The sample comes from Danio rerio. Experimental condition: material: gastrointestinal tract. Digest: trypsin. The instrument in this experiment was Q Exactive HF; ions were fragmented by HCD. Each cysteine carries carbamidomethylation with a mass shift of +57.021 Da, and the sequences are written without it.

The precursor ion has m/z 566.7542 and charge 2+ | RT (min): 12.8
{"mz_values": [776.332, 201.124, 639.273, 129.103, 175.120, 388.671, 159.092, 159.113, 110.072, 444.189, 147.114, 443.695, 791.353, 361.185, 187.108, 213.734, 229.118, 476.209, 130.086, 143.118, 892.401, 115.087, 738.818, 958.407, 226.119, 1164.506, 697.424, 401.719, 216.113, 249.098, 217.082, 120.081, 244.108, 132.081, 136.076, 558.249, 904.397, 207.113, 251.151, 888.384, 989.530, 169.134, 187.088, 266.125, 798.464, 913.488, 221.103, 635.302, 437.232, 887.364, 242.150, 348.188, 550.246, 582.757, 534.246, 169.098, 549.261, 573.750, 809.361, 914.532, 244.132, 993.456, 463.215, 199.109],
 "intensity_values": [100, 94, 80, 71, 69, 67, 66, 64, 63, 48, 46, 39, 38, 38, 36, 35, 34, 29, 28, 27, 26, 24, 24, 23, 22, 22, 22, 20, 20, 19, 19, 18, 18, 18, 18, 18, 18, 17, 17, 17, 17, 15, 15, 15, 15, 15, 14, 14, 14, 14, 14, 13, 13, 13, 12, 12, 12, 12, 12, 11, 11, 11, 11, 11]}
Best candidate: DLQHYDADR
Probability: 99%
PTMs: none
Molecular formula: C47H69N15O18
Mass error: -0.6 ppm
Share of listed intensity explained: 44%
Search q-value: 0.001
Peaks accounted for:
- imm(H), 110.072
- imm(Y), 136.076
- y1, 175.120
- a2, 201.124
- b2, 229.118
- internal-LQ, 242.150
- internal-QH, 266.125
- y3, 361.185
- y6^2, 388.671
- y7-18^2, 443.695
- y7-17^2, 444.189
- y4, 476.209
- p-17^2, 558.249
- y5, 639.273
- y6, 776.332
- y7-17, 887.364
- y7, 904.397
- b8, 958.407